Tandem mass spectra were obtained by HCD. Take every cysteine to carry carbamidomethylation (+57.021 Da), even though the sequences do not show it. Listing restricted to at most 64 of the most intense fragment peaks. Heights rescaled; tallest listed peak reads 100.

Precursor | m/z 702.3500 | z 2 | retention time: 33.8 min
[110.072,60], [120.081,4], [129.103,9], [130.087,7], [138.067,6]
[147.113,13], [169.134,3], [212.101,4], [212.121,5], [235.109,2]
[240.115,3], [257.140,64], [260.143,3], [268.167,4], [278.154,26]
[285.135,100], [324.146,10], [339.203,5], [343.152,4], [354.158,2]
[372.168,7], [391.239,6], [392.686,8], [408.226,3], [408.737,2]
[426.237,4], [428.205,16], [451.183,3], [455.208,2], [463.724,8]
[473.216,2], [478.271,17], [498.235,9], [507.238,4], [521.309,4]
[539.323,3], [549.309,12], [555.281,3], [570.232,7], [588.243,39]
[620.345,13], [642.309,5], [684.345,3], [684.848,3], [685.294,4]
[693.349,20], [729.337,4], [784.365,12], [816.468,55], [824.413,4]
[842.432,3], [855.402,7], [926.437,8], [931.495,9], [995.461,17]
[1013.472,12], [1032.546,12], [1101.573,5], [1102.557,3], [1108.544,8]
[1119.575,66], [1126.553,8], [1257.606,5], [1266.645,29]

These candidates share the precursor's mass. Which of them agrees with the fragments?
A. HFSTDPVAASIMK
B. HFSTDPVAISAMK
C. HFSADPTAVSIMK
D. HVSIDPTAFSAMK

The answer is HFSTDPVAASIMK, option A. Count of matched b and y ions: 28 for A, 22 for B, 15 for C and 5 for D.

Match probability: 90%
Assignments:
285.135 b2
1119.575 y11
257.140 a2
110.072 immonium H
816.468 y8
588.243 b5
1266.645 y12
278.154 y2
693.349 prec-H2O^2+
995.461 b10-H2O
478.271 y4
428.205 b8^2+
620.345 y6
147.113 y1
784.365 b7
1032.546 y10
1013.472 b10
549.309 y5
129.103 y1-H2O
498.235 b10-H2O^2+
931.495 y9
463.724 b9^2+
926.437 b9
1126.553 b11
392.686 b7^2+
1108.544 b11-H2O
855.402 b8
372.168 b3
570.232 b5-H2O
130.087 y1-NH3
391.239 y3
1101.573 y11-H2O
1257.606 b12
339.203 internal PVAA
685.294 b6
343.152 b6^2+
120.081 immonium F
507.238 b10^2+
268.167 internal PVA
426.237 internal PVAAS
1102.557 y11-NH3
260.143 y2-H2O
539.323 internal PVAASI
451.183 internal FSTD
235.109 internal FS
455.208 b4-H2O
473.216 b4
354.158 b3-H2O
408.737 y8^2+